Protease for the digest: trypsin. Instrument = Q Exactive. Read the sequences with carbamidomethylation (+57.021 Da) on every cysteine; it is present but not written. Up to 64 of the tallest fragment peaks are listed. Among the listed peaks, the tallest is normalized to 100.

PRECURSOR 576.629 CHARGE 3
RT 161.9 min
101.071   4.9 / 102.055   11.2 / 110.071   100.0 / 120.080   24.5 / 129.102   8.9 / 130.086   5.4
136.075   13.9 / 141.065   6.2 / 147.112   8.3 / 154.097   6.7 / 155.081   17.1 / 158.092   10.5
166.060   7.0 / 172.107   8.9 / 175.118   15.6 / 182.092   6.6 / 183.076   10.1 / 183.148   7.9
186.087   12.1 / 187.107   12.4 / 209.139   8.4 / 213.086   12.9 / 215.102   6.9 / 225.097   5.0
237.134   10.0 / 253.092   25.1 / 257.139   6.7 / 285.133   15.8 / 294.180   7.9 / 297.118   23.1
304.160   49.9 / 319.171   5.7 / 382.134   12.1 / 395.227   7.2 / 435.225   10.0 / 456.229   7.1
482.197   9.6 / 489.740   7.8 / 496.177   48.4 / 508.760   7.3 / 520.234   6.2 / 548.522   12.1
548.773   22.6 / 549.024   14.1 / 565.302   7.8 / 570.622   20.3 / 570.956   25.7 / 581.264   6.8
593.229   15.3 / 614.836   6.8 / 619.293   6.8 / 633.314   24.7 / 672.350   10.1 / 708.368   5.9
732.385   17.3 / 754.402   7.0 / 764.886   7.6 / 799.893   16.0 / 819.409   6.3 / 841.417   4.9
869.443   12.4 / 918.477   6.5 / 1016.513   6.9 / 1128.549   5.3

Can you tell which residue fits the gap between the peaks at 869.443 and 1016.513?
The spacing comes out at 147.070. That corresponds to phenylalanine (F), residue mass 147.068.

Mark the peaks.
a_1 at 101.071 | immonium E at 102.055 | immonium H at 110.071 | immonium F at 120.080 | y_1-NH3 at 158.092 | a_2 at 172.107 | y_1 at 175.118 | b_2-H2O at 182.092 | b_2-NH3 at 183.076 | int. AN at 186.087 | int. DV-CO at 187.107 | int. HV-CO at 209.139 | int. DV at 215.102 | int. HV at 237.134 | int. FH-CO at 257.139 | int. FH at 285.133 | b_3-NH3 at 297.118 | y_2 at 304.160 | y_7 2+ at 435.225 | b_5-H2O at 482.197 | b_9-H2O 2+ at 489.740 | y_8 2+ at 508.760 | y_4 at 520.234 | y_9 2+ at 565.302 | precursor-H2O 3+ at 570.622 | precursor-NH3 3+ at 570.956 | b_6-H2O at 581.264 | y_10 2+ at 614.836 | y_5 at 633.314 | y_11 2+ at 672.350 | y_6 at 732.385 | y_13 2+ at 764.886 | b_8-H2O at 841.417 | y_7 at 869.443 | y_8 at 1016.513

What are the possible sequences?
QANADVLFHVLTDER - 99%
Probable second peptide in the scan: DHENPLAYVHFTAEGEVTFK, 4+, precursor 576.78. Ions: y_1 at 147.112 | b_2 at 253.092 | y_2 at 294.180 | b_3 at 382.134 | y_3 at 395.227 | b_4 at 496.177 | b_5 at 593.229 | y_10 at 1128.549